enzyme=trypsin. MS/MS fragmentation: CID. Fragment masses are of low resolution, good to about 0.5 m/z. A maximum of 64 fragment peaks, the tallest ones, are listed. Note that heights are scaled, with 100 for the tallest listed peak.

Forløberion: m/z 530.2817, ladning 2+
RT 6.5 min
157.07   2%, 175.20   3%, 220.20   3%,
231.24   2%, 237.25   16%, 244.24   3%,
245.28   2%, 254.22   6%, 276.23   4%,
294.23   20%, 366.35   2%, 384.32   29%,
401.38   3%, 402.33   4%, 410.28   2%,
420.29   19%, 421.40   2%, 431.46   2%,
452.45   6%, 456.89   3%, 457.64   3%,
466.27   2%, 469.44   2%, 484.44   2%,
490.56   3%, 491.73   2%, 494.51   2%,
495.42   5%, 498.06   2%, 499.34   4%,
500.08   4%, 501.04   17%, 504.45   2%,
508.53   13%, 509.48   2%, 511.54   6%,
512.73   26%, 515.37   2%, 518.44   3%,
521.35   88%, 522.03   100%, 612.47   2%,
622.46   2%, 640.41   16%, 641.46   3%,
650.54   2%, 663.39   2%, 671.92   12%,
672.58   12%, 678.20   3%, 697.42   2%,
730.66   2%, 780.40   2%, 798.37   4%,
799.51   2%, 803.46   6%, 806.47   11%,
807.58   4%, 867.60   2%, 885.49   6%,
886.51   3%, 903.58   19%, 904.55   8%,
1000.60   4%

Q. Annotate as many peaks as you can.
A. 175.20 = y1; 420.29 = y4; 806.47 = y8; 903.58 = y9; 452.45 = y9^2; 254.22 = b2; 410.28 = b4; 640.41 = b6; 697.42 = b7; 798.37 = b8; 157.07 = y1-H2O; 244.24 = y2-H2O; 402.33 = y4-H2O; 237.25 = b2-NH3; 294.23 = b3-NH3; 867.60 = b9-H2O; 521.35 = precursor-H2O^2; 421.40 = y4 M+1; 641.46 = b6 M+1; 799.51 = b8 M+1; 807.58 = y8 M+1; 904.55 = y9 M+1

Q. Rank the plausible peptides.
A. RPGVTEGTSR
Posterior probability: 99%
Alternative assignments: none close

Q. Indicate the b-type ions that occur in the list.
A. b2, b4, b6, b7 and b8.

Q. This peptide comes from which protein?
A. Calcium-dependent protein kinase 31 (CGI_10015881, K1R8M9), residues 101 to 110; it is shared, with other genes numbering 7.

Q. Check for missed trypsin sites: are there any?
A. No.

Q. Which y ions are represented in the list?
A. y1, y4, y8 and y9.